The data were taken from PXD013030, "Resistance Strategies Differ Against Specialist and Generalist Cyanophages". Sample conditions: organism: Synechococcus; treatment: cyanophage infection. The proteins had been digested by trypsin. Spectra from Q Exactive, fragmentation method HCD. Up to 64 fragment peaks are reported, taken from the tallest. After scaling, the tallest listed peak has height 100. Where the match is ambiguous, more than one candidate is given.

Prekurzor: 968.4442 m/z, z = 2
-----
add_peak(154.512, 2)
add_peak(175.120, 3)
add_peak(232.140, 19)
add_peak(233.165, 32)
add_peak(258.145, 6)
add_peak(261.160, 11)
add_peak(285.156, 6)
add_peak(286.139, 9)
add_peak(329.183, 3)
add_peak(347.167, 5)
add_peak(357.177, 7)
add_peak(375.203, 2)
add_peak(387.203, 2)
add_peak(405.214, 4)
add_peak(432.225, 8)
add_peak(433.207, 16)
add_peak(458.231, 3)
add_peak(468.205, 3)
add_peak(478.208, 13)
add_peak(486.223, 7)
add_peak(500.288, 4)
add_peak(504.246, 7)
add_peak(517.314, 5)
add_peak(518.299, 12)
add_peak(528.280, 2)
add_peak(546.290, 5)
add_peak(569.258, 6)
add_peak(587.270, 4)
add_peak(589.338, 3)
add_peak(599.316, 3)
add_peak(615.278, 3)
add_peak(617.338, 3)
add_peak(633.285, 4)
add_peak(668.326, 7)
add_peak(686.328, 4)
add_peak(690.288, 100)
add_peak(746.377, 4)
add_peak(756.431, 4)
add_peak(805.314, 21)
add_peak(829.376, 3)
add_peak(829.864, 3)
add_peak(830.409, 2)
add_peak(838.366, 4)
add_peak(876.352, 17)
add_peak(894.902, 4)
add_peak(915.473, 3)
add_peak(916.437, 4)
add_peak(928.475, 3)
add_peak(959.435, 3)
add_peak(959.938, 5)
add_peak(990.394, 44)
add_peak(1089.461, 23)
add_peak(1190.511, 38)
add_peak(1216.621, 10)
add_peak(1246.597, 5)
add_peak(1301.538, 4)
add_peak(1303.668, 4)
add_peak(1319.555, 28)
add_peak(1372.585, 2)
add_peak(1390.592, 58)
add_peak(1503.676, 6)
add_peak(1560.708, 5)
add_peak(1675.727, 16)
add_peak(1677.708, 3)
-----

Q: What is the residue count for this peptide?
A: Peptide length = 18 residues.

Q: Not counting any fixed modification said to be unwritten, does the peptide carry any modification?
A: Yes, the peptide bears deamidation on N3.

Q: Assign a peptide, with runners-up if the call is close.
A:
- FIN[+0.9840]GIAETVNADPDMDGR, 0.95

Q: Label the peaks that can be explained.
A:
- y1, 175.120
- y2, 232.140
- y3, 347.167
- y4, 478.208
- y6, 690.288
- y7, 805.314
- y8, 876.352
- y9, 990.394
- y10, 1089.461
- y11, 1190.511
- y12, 1319.555
- y13, 1390.592
- y14, 1503.676
- y15, 1560.708
- y16, 1675.727
- y16++, 838.366
- y17++, 894.902
- b2, 261.160
- b4, 433.207
- b5, 546.290
- b7, 746.377
- b12, 1246.597
- y12-H2O, 1301.538
- y13-H2O, 1372.585
- b5-H2O, 528.280
- b6-H2O, 599.316
- b9-H2O, 928.475
- a2, 233.165
- a4, 405.214
- a5, 518.299
- precursor-H2O++, 959.435
- int(VNA), 285.156
- int(IN[+0.9840]G), 286.139
- int(N[+0.9840]GIA), 357.177
- precursor-H2O++ iso1, 959.938

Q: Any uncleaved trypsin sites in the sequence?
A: No missed sites.

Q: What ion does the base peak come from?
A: The annotation at m/z 690.288 is y6, which stands for the last 6 residues (PDMDGR), charge 1+.

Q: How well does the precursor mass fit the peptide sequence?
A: The theoretical value, m/z 968.4413, yields a relative error of +3.0 ppm.

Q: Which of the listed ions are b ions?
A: b2, b4, b5, b7 and b12.